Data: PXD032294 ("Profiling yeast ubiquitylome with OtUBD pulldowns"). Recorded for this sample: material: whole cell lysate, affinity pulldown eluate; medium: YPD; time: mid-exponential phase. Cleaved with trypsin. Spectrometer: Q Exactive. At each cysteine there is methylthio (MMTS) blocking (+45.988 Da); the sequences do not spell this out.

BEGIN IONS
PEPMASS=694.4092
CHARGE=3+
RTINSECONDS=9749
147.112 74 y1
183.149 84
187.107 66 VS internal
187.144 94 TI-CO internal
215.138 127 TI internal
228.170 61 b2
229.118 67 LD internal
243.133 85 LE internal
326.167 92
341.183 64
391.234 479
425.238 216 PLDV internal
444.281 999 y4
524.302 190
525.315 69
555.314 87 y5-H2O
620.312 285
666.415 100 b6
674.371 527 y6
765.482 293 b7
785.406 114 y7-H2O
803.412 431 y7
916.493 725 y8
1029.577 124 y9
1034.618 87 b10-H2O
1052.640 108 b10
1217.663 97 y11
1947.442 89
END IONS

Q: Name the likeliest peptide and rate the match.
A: VKLPLDVVSTILETEPSLK
P(correct): 0.99
Alternatives: none close

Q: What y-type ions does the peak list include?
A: y1, y4, y6, y7, y8, y9 and y11.

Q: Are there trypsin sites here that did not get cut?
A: 1, namely after K2.

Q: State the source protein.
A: Ribosomal lysine N-methyltransferase 1 (RKM1, Q08961), residues 301 to 319.

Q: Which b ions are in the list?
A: b2, b6, b7 and b10.